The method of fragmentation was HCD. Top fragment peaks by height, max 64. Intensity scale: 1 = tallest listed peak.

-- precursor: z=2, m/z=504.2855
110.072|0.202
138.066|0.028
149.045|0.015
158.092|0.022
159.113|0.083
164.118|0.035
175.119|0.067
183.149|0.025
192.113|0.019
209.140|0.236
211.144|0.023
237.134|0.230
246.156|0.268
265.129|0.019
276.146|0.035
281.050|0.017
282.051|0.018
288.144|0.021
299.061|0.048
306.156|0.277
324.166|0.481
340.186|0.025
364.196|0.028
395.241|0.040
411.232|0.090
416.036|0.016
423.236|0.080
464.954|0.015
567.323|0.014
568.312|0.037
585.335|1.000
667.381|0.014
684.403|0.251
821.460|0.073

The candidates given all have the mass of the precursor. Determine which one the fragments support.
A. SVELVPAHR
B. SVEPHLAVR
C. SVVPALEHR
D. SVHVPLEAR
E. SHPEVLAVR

D (SVHVPLEAR).

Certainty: very high
Marked peaks: 110.072 -> immonium H, 158.092 -> y1-NH3, 159.113 -> a2, 175.119 -> y1, 183.149 -> internal PL-CO, 209.140 -> internal VH-CO, 211.144 -> internal PL, 237.134 -> internal VH, 246.156 -> y2, 306.156 -> b3-H2O, 324.166 -> b3, 340.186 -> internal PLE, 395.241 -> a4, 411.232 -> y7²⁺, 423.236 -> b4, 567.323 -> y5-H2O, 568.312 -> y5-NH3, 585.335 -> y5, 667.381 -> y6-NH3, 684.403 -> y6, 821.460 -> y7